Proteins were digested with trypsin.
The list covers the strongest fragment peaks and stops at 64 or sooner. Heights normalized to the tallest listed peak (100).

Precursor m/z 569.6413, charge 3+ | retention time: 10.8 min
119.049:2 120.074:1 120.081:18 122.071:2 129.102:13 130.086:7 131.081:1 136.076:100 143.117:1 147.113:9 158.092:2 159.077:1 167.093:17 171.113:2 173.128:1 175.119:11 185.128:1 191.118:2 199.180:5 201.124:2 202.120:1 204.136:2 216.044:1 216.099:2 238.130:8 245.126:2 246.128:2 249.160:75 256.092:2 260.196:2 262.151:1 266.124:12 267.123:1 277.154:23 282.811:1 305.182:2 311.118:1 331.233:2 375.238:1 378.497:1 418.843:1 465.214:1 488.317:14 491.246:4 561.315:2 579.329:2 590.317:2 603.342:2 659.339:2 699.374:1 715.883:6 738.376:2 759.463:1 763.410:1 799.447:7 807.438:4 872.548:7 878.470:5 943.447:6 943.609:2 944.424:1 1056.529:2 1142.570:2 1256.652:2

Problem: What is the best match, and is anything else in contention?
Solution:
1) YLLGTDDLGRDILSR (0.99)

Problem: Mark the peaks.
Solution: 131.081 = internal-GT-28, 136.076 = immonium Y, 143.117 = internal-LG-28, 158.092 = y1-17, 159.077 = internal-GT, 171.113 = internal-LG, 173.128 = internal-LS-28, 175.119 = y1, 201.124 = internal-LS, 245.126 = y2-17, 249.160 = a2, 262.151 = y2, 277.154 = b2, 375.238 = y3, 488.317 = y4, 603.342 = y5, 659.339 = y12^2+, 715.883 = y13^2+, 763.410 = y14-18^2+, 799.447 = y7-17, 1142.570 = y10-17

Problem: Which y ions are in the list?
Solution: y1, y2, y3, y4, y5, y12 and y13.

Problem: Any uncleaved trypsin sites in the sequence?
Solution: It contains 1, located after R10.

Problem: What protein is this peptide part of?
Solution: ABC transporter permease (EC574_00550, A0A0L6D7V0, Helicobacter pylori), residues 64 to 78 (not unique: other genes encoding it, 19).